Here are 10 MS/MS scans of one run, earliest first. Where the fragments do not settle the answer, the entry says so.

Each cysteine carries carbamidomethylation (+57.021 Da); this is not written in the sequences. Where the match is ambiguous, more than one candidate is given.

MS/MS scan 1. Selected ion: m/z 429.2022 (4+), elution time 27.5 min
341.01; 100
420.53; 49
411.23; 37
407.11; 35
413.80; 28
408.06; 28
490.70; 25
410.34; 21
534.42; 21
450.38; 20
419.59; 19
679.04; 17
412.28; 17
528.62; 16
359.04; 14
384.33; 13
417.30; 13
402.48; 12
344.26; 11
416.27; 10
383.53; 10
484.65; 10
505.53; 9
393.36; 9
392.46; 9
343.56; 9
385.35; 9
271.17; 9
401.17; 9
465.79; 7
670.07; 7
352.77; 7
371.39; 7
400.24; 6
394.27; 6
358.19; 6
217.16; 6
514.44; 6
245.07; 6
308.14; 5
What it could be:
1. IMIMT[-18.0106]DQDQDGSHIK	tentative, 45%
2. IMIMTD[-18.0106]QDQDGSHIK	doubtful, 35%
These differ only in where the modification sits.
Annotated peaks (first sequence): 271.17 (y5++), 450.38 (y8++ +DQD), 514.44 (y9++ +Q), 679.04 (y12++ +MT[-18.0106]D), 534.42 (y14+++ +MI), 245.07 (b2 +IM), 358.19 (b3 +I), 465.79 (b8++), 217.16 (a2)

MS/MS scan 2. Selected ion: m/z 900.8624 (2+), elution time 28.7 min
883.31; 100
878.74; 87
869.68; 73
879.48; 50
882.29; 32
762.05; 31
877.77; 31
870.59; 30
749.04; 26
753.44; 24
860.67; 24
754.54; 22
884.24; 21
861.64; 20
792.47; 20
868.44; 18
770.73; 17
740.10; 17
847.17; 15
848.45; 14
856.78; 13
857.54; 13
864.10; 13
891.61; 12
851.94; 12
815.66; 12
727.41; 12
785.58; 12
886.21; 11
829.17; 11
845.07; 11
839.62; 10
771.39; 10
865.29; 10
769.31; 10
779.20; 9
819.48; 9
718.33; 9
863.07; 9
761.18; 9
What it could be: none found

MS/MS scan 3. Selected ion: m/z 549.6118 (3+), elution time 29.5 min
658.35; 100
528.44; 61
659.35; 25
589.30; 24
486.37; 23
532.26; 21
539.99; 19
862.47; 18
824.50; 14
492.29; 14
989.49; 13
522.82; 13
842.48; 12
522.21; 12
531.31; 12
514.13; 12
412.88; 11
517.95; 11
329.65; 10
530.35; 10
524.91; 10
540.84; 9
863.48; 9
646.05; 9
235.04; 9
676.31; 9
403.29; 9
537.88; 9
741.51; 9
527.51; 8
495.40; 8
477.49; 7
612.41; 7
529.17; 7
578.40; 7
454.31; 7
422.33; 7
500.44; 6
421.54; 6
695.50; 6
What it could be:
1. KLQLEETM[+15.9949]PS[-18.0106]PYGR	tentative, 40%
Annotated peaks: 492.29 (y4), 658.35 (y6 +PS[-18.0106]), 329.65 (y6++), 403.29 (y7++ +M[+15.9949]), 612.41 (b5), 741.51 (b6 +E), 842.48 (b7 +T), 989.49 (b8 +M[+15.9949]), 495.40 (b8++), 578.40 (b10++ +PS[-18.0106]), 824.50 (b7-H2O), 412.88 (b7-H2O++), 486.37 (b8-H2O++), 659.35 (y6 13C)

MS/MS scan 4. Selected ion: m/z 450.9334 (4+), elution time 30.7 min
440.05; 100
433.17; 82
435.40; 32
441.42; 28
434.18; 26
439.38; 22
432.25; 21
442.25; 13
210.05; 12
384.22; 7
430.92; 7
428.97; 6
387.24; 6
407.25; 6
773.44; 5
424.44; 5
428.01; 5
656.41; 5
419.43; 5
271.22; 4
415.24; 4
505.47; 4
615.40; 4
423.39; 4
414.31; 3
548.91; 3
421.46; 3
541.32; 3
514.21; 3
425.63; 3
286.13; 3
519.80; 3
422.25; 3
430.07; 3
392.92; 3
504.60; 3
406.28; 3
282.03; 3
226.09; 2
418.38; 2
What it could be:
1. IMIM[+15.9949]TDQDQDGSHIK with an iron(III) ion in place of three protons (+52.911 Da) (unlocalised)	doubtful, 25%
2. IM[+15.9949]IMTDQDQDGSHIK with an iron(III) ion in place of three protons (+52.911 Da); the site is not settled	doubtful, 15%
These differ only in where the modification sits.
Annotated peaks (first sequence): 541.32 (y5), 656.41 (y6 +D), 392.92 (y7++ +Q), 433.17 (y11+++), 441.42 (y8-H2O++)

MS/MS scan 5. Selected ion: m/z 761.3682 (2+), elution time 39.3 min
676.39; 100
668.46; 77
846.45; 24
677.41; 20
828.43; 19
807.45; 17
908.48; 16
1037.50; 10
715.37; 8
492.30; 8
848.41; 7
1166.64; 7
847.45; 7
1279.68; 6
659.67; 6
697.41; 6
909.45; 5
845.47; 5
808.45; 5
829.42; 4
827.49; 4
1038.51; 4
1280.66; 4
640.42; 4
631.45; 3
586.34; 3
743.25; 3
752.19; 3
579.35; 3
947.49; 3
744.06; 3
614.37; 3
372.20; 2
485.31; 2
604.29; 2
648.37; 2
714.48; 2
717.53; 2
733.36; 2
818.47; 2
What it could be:
1. LQ[+0.9840]LEETMPSPYGR	confident, 98%
Annotated peaks: 492.30 (y4), 579.35 (y5 +S), 676.39 (y6 +P), 807.45 (y7 +M), 908.48 (y8 +T), 1037.50 (y9 +E), 1166.64 (y10 +E), 1279.68 (y11 +L), 640.42 (y11++), 485.31 (b4), 614.37 (b5 +E), 715.37 (b6 +T), 846.45 (b7 +M), 697.41 (b6-H2O), 828.43 (b7-H2O), 586.34 (a5), 818.47 (a7), 677.41 (y6 13C), 808.45 (y7 13C), 847.45 (b7 13C), 909.45 (y8 13C), 1038.51 (y9 13C), 1280.66 (y11 13C)

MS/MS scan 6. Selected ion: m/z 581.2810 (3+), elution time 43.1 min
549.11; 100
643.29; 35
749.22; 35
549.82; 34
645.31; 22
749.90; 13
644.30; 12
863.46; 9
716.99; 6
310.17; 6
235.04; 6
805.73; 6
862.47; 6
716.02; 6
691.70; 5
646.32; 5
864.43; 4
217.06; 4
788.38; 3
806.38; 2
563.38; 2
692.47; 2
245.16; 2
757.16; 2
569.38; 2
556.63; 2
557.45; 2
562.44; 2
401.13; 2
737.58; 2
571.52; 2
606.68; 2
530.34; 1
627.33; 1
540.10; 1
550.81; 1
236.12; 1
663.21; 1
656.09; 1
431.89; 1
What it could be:
1. MLDGLDPHPMLPN[+0.9840]YK	fairly confident, 90%
Annotated peaks: 310.17 (y2 +YK), 863.46 (y7), 549.11 (y9++ +PH), 749.22 (y13++), 245.16 (b2 +ML), 645.31 (b6), 716.99 (b13++), 217.06 (a2), 646.32 (b6 13C), 864.43 (y7 13C)

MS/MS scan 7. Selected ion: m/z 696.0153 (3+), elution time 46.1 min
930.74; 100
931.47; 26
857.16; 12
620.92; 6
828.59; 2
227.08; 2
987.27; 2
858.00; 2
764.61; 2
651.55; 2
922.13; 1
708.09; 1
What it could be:
1. LIFGQLLTSSNYDDDEKK	fairly confident, 90%
Annotated peaks: 764.61 (y13++), 828.59 (y14++ +Q), 857.16 (y15++ +G), 930.74 (y16++ +F), 620.92 (y16+++), 987.27 (y17++ +I), 227.08 (b2 +LI)

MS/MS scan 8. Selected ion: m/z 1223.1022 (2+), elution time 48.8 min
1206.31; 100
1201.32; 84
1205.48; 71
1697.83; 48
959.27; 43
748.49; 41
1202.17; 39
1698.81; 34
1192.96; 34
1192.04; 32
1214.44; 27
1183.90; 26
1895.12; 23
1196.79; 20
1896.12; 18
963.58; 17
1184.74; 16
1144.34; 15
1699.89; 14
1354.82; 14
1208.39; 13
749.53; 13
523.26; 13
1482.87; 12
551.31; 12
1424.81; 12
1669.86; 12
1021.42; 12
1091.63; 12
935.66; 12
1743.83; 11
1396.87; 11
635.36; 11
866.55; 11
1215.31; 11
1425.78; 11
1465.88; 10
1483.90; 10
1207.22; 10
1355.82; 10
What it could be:
1. GTIQELGQNQYAVSGEIFVVDR plus a sodium ion in place of a proton (+21.982 Da), site not determined	tentative, 40%
Annotated peaks: 635.36 (y5), 748.49 (y6 +I), 1354.82 (y12), 1482.87 (y13 +Q), 1895.12 (y17), 1144.34 (y20++ +IQE[+21.9819]), 551.31 (b5), 963.58 (b9), 1091.63 (b10 +Q), 1424.81 (b13 +YAV), 1697.83 (b16 +SGE), 1465.88 (y13-NH3), 523.26 (a5), 935.66 (a9), 1669.86 (a16), 1214.44 (precursor-H2O++), 749.53 (y6 13C), 1355.82 (y12 13C), 1425.78 (b13 13C), 1483.90 (y13 13C), 1698.81 (b16 13C), 1896.12 (y17 13C)

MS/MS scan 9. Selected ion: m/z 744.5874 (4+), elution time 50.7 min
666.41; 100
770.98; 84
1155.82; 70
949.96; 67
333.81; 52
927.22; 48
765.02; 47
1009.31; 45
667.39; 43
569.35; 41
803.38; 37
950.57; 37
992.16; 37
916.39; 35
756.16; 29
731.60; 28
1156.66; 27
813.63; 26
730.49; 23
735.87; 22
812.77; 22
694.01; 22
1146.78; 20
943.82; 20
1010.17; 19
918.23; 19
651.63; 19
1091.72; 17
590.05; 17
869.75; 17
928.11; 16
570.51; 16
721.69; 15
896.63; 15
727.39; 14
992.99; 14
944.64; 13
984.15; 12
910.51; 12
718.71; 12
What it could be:
1. KTSFDQDSDVDIFPSDFPTEPPSLPR, carrying a calcium ion in place of two protons (+37.947 Da) at an undetermined site	tentative, 40%
Annotated peaks: 569.35 (y5), 666.41 (y6 +P), 333.81 (y6++), 896.63 (y8 +TE), 812.77 (y14++), 869.75 (y15++ +I), 927.22 (y16++ +D), 992.16 (b17++), 1155.82 (b20++ +PTE), 730.49 (y13-H2O++), 918.23 (b16++ or y16-H2O++), 570.51 (y5 13C), 667.39 (y6 13C)

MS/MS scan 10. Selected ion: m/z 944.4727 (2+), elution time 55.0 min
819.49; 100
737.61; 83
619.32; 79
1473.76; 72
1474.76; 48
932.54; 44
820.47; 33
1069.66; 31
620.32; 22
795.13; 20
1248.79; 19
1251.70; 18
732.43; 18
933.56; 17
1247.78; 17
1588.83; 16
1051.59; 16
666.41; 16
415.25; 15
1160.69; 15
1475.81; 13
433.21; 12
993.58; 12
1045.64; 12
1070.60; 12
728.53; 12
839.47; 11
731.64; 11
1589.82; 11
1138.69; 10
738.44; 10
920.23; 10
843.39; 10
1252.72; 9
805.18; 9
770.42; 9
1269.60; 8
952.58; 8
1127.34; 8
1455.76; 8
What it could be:
1. VSIDPESN[+0.9840]IISIWNN[+0.9840]GK	fairly confident, 85%
2. VSIDPESN[+0.9840]IISIWN[+0.9840]NGK	doubtful, 15%
These differ only in where the modification sits.
Annotated peaks (first sequence): 433.21 (y4), 619.32 (y5 +W), 732.43 (y6 +I), 819.49 (y7 +S), 932.54 (y8 +I), 1045.64 (y9 +I), 1160.69 (y10 +N[+0.9840]), 1247.78 (y11 +S), 1473.76 (y13 +PE), 737.61 (y13++), 1588.83 (y14 +D), 795.13 (y14++), 415.25 (b4), 843.39 (b8), 1069.66 (b10 +II), 1269.60 (b12 +SI), 1051.59 (b10-H2O), 1138.69 (b11-H2O), 1251.70 (b12-H2O), 728.53 (b7 or y13-H2O++), 620.32 (y5 13C), 820.47 (y7 13C), 933.56 (y8 13C), 1070.60 (b10 13C), 1474.76 (y13 13C), 1589.82 (y14 13C)

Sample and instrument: The specimen is from Homo sapiens. The sample: strain: HEK293 (protein source); material: recombinant deubiquitinated TOP2B protein, gel band; treatment: ERK2 kinase; method: nano C18 LC-MS/MS, LTQ-Orbitrap Velos Pro, CID top-10. Enzymatic digestion was performed using trypsin. Note that fragmentation was by CID. The fragment scans are low resolution (about ±0.5 m/z).